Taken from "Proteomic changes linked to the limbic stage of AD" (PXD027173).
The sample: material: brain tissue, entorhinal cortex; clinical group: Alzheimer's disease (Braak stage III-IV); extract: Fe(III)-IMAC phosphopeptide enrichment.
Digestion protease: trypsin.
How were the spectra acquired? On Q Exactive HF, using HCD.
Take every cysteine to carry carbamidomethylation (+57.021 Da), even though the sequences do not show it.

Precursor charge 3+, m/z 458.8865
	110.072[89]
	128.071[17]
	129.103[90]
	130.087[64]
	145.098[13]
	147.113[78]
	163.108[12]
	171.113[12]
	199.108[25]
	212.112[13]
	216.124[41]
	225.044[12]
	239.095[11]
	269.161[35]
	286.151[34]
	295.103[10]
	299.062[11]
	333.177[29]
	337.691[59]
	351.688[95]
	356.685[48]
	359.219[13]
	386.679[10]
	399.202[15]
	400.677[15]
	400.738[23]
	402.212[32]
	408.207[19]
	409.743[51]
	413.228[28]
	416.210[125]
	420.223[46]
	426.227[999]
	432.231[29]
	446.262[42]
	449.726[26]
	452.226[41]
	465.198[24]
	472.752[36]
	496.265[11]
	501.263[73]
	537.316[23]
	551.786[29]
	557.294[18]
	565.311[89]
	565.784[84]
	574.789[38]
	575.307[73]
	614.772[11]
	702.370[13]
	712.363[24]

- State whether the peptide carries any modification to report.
  Yes. To report: phosphorylation on S4.

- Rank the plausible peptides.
  REPS(+79.97)LHEIGEK (almost certain)

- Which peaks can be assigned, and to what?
  110.072 immonium H, 129.103 y1-H2O, 130.087 y1-NH3, 147.113 y1, 171.113 int IG, 286.151 b2, 333.177 y3, 351.688 b6-H3PO4(2+), 356.685 y6(2+), 400.677 b6(2+), 413.228 y7(2+), 416.210 b7-H3PO4(2+), 426.227 precursor-H3PO4(3+), 446.262 y4, 452.226 b4-H3PO4, 465.198 b7(2+), 472.752 b8-H3PO4(2+), 496.265 y9-H3PO4(2+), 501.263 b9-H3PO4(2+), 557.294 y5-H2O, 565.311 b5-H3PO4, 565.784 b10-H3PO4(2+), 575.307 y5, 614.772 b10(2+), 702.370 b6-H3PO4, 712.363 y6

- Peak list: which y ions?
  y1, y3, y4, y5, y6 and y7.

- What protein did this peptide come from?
  Fibroblast growth factor 12 (FGF12, P61328), residues 209 to 219.

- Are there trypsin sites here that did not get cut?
  Missed after R1; count 1.